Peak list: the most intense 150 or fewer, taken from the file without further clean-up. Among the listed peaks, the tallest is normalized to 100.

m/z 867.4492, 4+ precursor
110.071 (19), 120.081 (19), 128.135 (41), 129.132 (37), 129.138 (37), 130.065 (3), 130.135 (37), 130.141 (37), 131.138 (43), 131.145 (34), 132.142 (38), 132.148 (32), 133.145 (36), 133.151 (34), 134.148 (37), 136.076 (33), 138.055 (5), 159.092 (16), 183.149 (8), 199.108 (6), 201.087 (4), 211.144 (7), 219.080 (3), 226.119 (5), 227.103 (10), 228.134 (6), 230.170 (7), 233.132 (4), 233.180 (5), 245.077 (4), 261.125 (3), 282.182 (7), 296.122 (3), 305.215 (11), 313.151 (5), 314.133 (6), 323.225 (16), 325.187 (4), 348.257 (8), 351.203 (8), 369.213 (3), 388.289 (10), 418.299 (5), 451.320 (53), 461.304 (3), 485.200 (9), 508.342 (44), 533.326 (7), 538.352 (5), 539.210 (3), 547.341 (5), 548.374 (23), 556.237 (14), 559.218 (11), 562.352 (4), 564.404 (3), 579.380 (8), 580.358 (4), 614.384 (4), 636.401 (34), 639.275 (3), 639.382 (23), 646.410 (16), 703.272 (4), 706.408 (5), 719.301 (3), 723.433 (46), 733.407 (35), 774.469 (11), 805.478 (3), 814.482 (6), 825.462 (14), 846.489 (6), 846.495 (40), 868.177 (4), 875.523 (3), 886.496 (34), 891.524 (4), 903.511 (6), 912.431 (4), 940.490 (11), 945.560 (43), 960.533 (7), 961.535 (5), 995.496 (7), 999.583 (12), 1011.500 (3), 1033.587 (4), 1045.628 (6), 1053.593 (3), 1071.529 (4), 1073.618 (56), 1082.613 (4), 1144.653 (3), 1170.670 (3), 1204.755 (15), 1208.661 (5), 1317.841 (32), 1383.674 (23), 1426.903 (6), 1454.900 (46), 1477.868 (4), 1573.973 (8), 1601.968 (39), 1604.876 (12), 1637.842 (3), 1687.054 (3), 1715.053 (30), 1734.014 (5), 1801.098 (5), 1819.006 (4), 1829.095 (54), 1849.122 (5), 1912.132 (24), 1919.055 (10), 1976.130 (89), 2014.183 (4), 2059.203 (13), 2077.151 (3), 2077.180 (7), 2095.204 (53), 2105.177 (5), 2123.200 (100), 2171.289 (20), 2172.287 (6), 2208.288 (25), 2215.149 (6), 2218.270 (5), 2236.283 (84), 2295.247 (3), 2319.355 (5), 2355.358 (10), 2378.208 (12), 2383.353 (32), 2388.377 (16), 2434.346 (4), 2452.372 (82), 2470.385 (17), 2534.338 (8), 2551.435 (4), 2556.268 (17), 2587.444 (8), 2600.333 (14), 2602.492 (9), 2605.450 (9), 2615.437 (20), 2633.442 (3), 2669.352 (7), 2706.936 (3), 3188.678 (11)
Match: (tmtpro)-LEGELVQPLASVAEDEVPTNMDWMGK(tmtpro) [0.90]
Error: +0.6 ppm; Explained intensity: 33%; Bond coverage: 14 of 25; Precursor neutral mass: 3465.768 Da
Peak assignments: y1 = 451.32, y2 = 508.34, y3 = 639.38, y4 = 825.46, y5 = 940.49, y6 = 1071.53, y9 = 1383.67, b1 = 418.30, b2 = 547.34, b4 = 733.41, b5 = 846.49, b6 = 945.56, b7 = 1073.62, b8 = 1170.67, a7 = 1045.63, imm(W) = 159.09, intact tag = 305.22, reporter ion = 128.14, reporter ion = 129.13, reporter ion = 129.14, reporter ion = 130.14, reporter ion = 130.14, reporter ion = 131.14, reporter ion = 131.15, reporter ion = 132.14, reporter ion = 132.15, reporter ion = 133.15, reporter ion = 133.15, reporter ion = 134.15

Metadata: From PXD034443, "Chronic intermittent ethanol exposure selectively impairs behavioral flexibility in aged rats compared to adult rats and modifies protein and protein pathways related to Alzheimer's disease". Origin (species): Rattus norvegicus. Recorded for this sample: material: hippocampus; time: aged (70 weeks old at start); tmt mix: ethanol gavage and water gavage rats; fraction: 20. The sample was digested using trypsin. What were the spectra measured on? Q Exactive HF.